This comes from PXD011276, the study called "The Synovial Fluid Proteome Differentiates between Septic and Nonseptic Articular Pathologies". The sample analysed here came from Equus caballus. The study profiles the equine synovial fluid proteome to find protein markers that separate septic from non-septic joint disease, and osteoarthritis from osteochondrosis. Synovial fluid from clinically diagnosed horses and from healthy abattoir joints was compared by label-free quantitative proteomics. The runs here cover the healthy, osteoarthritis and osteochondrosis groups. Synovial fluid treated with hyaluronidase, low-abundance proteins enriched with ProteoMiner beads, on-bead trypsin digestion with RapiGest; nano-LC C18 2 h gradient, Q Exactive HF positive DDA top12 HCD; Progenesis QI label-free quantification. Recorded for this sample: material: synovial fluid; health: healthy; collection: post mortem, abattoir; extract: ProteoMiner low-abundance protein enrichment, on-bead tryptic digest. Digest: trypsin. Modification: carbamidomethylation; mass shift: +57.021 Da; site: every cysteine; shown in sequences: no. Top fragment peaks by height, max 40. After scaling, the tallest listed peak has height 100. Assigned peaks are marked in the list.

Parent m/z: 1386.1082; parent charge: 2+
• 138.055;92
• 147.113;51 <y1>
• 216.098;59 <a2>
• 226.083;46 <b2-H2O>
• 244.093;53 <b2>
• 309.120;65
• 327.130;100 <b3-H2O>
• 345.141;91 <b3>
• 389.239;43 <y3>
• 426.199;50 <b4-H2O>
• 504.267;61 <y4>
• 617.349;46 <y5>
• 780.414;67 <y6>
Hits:
  ENTVTNEWITEGEEDEDYLDLEK	90%
Formula: C118H175N27O50 | Monoisotopic mass: 2770.1981 Da | Mass error: +1.3 ppm | Species: Equus caballus | Order taken from the database: E1-N2, V4-D17, L21-E22